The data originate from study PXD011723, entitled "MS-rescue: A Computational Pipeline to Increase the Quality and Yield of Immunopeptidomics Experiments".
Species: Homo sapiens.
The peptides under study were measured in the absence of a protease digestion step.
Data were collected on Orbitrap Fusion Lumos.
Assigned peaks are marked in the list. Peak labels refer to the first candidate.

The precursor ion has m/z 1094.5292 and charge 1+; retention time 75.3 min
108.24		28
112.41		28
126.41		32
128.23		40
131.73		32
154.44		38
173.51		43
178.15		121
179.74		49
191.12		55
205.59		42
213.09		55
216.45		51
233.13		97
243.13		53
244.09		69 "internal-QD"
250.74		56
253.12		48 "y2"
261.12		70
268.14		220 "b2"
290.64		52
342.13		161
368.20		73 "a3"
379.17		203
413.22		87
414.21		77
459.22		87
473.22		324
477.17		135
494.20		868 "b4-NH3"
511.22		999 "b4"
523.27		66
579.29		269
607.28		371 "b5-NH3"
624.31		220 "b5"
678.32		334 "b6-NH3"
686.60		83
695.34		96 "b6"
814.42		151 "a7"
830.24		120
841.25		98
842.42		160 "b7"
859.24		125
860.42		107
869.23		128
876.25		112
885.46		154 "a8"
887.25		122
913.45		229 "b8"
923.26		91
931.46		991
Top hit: (pyro)-QRQDIAFAY (99%)
PTMs: cyclisation to pyroglutamate on the N-terminus | Formula: C50H71N13O15 | Matched intensity: 48% | Bonds covered: 6 of 8 | Organism: Homo sapiens | Order not shown by the fragments: Q1-R2, Q3-D4